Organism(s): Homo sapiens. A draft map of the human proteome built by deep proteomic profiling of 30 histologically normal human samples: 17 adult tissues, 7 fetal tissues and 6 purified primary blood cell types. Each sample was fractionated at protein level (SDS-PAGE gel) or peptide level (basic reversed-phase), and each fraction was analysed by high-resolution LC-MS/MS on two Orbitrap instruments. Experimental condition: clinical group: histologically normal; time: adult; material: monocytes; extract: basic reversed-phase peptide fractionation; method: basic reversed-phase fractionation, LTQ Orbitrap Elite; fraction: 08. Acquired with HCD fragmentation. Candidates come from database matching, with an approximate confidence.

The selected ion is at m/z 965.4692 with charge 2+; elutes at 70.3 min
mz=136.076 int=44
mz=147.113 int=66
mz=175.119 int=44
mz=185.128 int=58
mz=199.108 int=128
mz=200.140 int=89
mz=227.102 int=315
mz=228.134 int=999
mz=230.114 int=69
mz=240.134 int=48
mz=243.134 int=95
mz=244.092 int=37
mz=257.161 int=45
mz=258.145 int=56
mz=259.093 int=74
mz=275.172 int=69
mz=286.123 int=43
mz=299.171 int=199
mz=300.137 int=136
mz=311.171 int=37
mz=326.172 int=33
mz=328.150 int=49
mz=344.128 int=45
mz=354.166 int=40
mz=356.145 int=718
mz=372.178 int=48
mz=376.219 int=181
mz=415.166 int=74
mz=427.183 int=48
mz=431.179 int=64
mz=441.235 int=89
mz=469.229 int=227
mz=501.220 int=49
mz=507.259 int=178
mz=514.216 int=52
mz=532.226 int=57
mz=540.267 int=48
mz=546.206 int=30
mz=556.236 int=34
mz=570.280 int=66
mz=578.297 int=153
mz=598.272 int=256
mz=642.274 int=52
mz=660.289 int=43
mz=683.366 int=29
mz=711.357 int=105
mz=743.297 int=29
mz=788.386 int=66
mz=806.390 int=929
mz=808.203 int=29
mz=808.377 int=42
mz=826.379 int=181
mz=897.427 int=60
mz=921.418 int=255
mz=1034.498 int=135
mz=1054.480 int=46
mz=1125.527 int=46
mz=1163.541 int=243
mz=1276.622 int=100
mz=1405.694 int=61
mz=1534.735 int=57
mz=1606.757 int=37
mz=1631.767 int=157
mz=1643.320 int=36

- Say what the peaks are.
  147.113: y1 | 275.172: y2 | 376.219: y3 | 507.259: y4 | 578.297: y5 | 806.390: y7 | 921.418: y8 | 1034.498: y9 | 1163.541: y10 | 1276.622: y11 | 1631.767: y14 | 228.134: b2 | 299.171: b3 | 257.161: y2-H2O | 258.145: y2-NH3 | 788.386: y7-H2O | 200.140: a2 | 185.128: internal LA | 199.108: internal PE-CO | 227.102: internal PE | 230.114: internal TQ | 243.134: internal EL | 259.093: internal EE | 300.137: internal PMA | 326.172: internal LDP | 344.128: internal DPM | 354.166: internal EEL-H2O | 356.145: internal PEE | 372.178: internal EEL | 415.166: internal DPMA | 427.183: internal APEE | 431.179: internal PMAM | 469.229: internal PEEL | 501.220: internal EELE | 532.226: internal PMAMT | 598.272: internal PEELE | 711.357: internal PEELEL

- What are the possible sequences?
  [+43.0058]-ALAPEELELDPMAMTQK
Match confidence: 99%
Alternatives: n/a

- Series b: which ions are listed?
  b2 and b3.

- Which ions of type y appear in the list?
  y1, y2, y3, y4, y5, y7, y8, y9, y10, y11 and y14.

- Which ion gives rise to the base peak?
  For m/z 228.134, the assignment is b2: the first 2 residues (AL), charge 1+.

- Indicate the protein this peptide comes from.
  Splicing factor 3B subunit 2 (SF3B2, Q13435), residues 827 to 843.